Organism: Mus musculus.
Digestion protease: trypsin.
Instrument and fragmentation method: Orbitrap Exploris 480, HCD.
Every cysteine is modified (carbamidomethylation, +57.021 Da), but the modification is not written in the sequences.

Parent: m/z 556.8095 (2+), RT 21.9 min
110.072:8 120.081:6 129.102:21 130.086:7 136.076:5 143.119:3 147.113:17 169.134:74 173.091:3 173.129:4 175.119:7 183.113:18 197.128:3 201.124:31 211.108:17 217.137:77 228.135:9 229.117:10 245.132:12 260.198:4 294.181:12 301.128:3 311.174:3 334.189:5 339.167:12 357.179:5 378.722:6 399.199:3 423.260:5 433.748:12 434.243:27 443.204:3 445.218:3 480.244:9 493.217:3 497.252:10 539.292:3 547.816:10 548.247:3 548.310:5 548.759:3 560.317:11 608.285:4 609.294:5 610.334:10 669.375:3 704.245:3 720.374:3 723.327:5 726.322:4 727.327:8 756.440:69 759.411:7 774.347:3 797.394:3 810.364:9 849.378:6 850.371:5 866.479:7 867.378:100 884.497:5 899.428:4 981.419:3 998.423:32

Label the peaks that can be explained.
147.113: y1; 260.198: y2; 423.260: y3; 560.317: y4; 756.440: y6; 378.722: y6^2; 884.497: y7; 229.117: b2; 357.179: b3; 129.102: y1-H2O; 130.086: y1-NH3; 434.243: y7-NH3^2; 211.108: b2-H2O; 339.167: b3-H2O; 201.124: a2; 334.189: PVH internal; 497.252: PVHY internal; 610.334: PVHYL internal; 110.072: imm. H; 136.076: imm. Y

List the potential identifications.
1. EVQPVHYLK | 99%
Likely interfering peptide: LMGSNEGEFK/2 at m/z 556.26, with 245.132: b2; 294.181: y2; 480.244: y4; 723.327: y6; 810.364: y7; 998.423: y9